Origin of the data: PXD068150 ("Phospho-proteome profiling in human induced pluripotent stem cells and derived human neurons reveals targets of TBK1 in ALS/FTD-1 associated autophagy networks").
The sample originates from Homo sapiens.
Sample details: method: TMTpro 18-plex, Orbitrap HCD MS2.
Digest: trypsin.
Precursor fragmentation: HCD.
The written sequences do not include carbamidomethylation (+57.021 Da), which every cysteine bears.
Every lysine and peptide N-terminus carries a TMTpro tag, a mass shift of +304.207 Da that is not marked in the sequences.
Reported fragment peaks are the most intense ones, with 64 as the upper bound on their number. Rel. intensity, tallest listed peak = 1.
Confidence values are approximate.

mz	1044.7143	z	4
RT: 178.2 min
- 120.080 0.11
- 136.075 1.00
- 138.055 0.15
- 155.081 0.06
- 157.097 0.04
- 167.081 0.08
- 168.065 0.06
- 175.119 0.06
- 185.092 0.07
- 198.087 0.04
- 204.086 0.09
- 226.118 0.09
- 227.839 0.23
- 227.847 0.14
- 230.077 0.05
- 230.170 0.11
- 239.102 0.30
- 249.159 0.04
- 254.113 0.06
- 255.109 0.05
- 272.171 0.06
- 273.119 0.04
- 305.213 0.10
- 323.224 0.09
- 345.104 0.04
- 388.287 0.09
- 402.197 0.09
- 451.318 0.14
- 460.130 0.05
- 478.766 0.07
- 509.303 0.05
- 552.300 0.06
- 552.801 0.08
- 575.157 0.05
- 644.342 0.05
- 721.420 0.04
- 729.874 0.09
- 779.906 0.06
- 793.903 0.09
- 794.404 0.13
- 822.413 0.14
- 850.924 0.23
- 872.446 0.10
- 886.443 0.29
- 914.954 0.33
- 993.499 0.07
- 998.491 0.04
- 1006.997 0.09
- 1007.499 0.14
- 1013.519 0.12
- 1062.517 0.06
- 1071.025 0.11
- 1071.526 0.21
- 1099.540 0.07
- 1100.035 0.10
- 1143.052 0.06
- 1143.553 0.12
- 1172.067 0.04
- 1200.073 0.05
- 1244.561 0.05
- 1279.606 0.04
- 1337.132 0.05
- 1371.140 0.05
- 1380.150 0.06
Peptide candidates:
1. GFGSFRFPSGNQGGAGPSQGSGGGTGGSVYTEDNDDDLYG: high
Precursor error: -1.4 ppm
Protein: Transitional endoplasmic reticulum ATPase (VCP, P55072)
Protein positions: 767-806
Precursor neutral mass: 4174.828 Da
Residues the ladder does not order: G1-F2, G3-R6, P8-S9, G10-N11, P17-S18, G24-L38, Y39-G40
Assignments:
| m/z | ion |
|---|---|
| 120.080 | imm. F |
| 136.075 | imm. Y |
| 155.081 | internal GP |
| 157.097 | internal PS-28 |
| 167.081 | internal PS-18 |
| 185.092 | internal PS |
| 226.118 | internal AGP |
| 230.077 | internal DN |
| 239.102 | y2 |
| 255.109 | internal SQG-18 |
| 273.119 | internal SQG |
| 305.213 | whole tag |
| 345.104 | internal DND |
| 460.130 | internal DNDD |
| 478.766 | b6^2 |
| 509.303 | b2 |
| 552.300 | b7^2 |
| 552.801 | b7^2 isotope |
| 644.342 | b9^2 |
| 729.874 | b11^2 |
| 793.903 | b12^2 |
| 794.404 | b12^2 isotope |
| 822.413 | b13^2 |
| 850.924 | b14^2 |
| 886.443 | b15^2 |
| 914.954 | b16^2 |
| 998.491 | b18-17^2 |
| 1006.997 | b18^2 |
| 1007.499 | b18^2 isotope |
| 1062.517 | b19-17^2 |
| 1071.025 | b19^2 |
| 1071.526 | b19^2 isotope |
| 1099.540 | b20^2 |
| 1100.035 | b20^2 isotope |
| 1143.052 | b21^2 |
| 1143.553 | b21^2 isotope |
| 1200.073 | b23^2 |
| 1371.140 | b28-17^2 |